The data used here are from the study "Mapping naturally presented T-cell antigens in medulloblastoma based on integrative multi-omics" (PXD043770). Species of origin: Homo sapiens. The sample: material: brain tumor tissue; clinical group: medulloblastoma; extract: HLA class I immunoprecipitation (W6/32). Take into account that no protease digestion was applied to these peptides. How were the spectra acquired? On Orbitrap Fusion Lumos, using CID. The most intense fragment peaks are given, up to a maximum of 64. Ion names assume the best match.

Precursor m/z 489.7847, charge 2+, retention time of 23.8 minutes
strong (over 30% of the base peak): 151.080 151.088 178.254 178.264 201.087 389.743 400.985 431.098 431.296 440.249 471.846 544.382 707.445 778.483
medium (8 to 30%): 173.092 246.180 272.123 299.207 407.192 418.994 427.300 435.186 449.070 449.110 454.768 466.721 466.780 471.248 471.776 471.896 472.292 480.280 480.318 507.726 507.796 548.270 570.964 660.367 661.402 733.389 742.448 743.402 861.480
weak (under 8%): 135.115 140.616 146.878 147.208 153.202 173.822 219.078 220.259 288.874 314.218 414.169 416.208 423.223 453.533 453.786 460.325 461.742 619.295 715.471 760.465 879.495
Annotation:
  246.180 y2
  431.296 y4
  544.382 y5
  707.445 y6
  778.483 y7
  389.743 y7^2
  201.087 b2
  272.123 b3
  435.186 b4
  548.270 b5
  733.389 b7
  861.480 b8
  173.092 a2
  407.192 a4
  299.207 internal LGK
  314.218 internal GKK
  427.300 internal LGKK
What it could be:
1. AEAYLGKKV, very high
Molecular formula: C45H75N11O13
Precursor mass error: +0.3 ppm
Bond coverage: 6 of 8
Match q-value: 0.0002
Protein's organism: Homo sapiens
Measured neutral mass: 977.555 Da
Order not shown by the fragments: A1-E2, G6-K7